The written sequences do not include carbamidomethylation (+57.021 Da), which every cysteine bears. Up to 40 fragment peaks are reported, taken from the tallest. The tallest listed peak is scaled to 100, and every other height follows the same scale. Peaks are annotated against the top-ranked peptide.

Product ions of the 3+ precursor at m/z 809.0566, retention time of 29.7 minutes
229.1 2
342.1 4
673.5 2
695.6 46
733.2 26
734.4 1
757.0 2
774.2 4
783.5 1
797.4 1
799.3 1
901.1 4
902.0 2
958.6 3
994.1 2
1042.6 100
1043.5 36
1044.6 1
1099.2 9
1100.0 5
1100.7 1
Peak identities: 229.1 (b2); 342.1 (b3); 695.6 (y19^3); 733.2 (y20^3); 901.1 (y16^2); 958.6 (y17^2); 994.1 (y18^2); 1042.6 (y19^2); 1099.2 (y20^2)
Peptide candidates:
#1 VEIPADWANAQDEAVEAKDEPK, 0.60
Precursor neutral mass: 2424.148 Da

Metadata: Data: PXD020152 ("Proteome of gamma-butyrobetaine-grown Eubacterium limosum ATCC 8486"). Sample origin: Eubacterium limosum. Experimental condition: strain: ATCC 8486; genome: CP019962.1; material: cells; treatment: gamma-butyrobetaine as growth substrate; dose: 50 mM; medium: defined anaerobic low salt medium. Protein digestion was performed with trypsin. MS used: Orbitrap Fusion. Fragment m/z values are accurate only to about 0.5.